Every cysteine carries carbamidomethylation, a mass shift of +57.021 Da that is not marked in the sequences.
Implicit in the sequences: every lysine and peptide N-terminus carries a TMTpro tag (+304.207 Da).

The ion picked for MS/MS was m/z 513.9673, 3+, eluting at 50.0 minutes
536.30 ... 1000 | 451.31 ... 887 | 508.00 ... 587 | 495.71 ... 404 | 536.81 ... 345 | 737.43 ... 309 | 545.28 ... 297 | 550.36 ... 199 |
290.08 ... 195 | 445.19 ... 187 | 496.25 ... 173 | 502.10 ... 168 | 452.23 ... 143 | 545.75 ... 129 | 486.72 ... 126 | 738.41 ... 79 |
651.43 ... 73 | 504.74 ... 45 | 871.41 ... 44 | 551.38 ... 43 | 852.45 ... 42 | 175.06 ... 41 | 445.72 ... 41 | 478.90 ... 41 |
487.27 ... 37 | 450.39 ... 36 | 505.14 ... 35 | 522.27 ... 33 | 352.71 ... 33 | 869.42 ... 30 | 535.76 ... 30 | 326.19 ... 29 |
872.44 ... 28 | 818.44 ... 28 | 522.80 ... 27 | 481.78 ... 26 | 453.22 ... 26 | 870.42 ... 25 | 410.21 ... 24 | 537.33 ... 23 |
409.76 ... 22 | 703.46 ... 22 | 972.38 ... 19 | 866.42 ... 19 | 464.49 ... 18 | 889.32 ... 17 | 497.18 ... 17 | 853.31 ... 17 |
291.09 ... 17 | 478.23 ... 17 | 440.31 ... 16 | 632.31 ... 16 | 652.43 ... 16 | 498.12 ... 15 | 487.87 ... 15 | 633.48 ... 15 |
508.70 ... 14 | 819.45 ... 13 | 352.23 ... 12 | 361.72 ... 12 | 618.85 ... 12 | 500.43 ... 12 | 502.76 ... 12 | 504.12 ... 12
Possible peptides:
* TPEADATVK: 99%
Mods: only the fixed ones
Chemical formula: C55[13C]14H116N12[15N]4O22
Precursor mass error: -0.0 ppm
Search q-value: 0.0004
Protein's organism: Streptomyces formicae
Measured neutral mass: 1538.880 Da
What each peak is: y1 = 451.31; y2 = 550.36; y3 = 651.43; y3 2+ = 326.19; b4 = 703.46; b5 = 818.44; b5 2+ = 409.76; b6 2+ = 445.19; b7 2+ = 495.71; b8 2+ = 545.28; b6-H2O = 871.41; b7-H2O 2+ = 486.72; b8-H2O 2+ = 536.30; precursor-H2O 3+ = 508.00; y1 isotope = 452.23; y2 isotope = 551.38; y3 isotope = 652.43; b5 isotope = 819.45; b6-H2O isotope = 872.44

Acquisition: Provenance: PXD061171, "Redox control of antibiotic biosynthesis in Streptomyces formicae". Source organism: Streptomyces formicae. Sample details: material: whole-cell biomass; medium: SFM agar; time: 5 days growth. The enzyme used for digestion was trypsin. Instrument and fragmentation method: Orbitrap Eclipse, CID. Fragment masses are of low resolution, good to about 0.5 m/z.